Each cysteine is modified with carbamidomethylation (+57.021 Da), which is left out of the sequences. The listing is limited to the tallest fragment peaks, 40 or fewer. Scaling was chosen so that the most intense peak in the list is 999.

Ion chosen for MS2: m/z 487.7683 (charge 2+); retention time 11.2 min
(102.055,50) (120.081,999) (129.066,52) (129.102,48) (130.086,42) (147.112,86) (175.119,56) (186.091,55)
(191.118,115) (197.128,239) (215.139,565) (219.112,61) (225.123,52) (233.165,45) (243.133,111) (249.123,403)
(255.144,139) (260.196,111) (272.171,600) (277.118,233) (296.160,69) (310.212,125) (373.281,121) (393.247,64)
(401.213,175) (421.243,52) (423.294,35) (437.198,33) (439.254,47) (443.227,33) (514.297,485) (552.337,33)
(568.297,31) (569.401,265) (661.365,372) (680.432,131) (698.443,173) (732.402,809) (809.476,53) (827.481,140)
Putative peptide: EIAFLEPR
Probability: 99%
Next best: none in contention
PTMs: none
Monoisotopic mass: 973.5233 Da
Error: -1.3 ppm
Backbone bonds with an ion: 6 of 7
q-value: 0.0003
Measured neutral mass: 973.522 Da
Order taken from the database: E1-I2
Labelled peaks:
102.055  a1
120.081  imm. F
175.119  y1
191.118  internal-AF-CO
215.139  a2
219.112  internal-AF
225.123  b2-H2O
243.133  b2
255.144  y2-NH3
272.171  y2
296.160  b3-H2O
401.213  y3
443.227  b4-H2O
514.297  y4
661.365  y5
732.402  y6
827.481  y7-H2O

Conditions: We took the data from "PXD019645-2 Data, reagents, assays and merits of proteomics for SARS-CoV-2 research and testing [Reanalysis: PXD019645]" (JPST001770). The digest was prepared with trypsin. Analysis was carried out on Orbitrap Fusion Lumos.